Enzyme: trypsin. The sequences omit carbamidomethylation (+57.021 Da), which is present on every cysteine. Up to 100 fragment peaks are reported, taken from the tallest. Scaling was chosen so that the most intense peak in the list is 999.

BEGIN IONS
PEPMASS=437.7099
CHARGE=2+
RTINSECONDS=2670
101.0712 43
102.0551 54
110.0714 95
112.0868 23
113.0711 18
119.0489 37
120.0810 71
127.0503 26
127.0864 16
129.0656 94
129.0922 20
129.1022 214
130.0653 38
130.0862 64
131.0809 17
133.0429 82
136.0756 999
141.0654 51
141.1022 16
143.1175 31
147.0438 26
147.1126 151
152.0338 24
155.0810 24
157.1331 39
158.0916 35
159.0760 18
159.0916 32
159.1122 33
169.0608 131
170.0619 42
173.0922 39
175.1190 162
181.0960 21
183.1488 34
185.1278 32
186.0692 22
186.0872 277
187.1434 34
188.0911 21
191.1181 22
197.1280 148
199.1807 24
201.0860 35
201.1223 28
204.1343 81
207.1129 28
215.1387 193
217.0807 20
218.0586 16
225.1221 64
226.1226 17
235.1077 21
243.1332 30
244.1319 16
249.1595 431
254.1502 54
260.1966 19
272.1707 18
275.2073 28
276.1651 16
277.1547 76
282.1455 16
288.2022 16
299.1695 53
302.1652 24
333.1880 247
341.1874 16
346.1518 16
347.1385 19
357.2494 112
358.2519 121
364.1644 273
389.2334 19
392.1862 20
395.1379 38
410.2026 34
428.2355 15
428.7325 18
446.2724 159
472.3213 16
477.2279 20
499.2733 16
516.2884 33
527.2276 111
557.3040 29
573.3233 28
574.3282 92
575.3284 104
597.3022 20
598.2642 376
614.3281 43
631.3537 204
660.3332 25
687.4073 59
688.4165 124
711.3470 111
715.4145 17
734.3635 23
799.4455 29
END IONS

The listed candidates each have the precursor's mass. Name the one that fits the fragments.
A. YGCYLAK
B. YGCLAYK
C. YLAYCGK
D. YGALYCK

C, i.e. YLAYCGK. Matched b and y fragment ions: 2 for A, 2 for B, 7 for C and 2 for D.

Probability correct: 0.99
What each peak is:
m/z 136.0756: imm Y
m/z 249.1595: a2
m/z 598.2642: y5
m/z 364.1644: y3
m/z 129.1022: y1-H2O
m/z 147.1126: y1
m/z 711.3470: y6
m/z 527.2276: y4
m/z 133.0429: imm C(cam)
m/z 204.1343: y2
m/z 277.1547: b2
m/z 130.0862: y1-NH3
m/z 395.1379: int(AYC)
m/z 347.1385: y3-NH3
m/z 346.1518: y3-H2O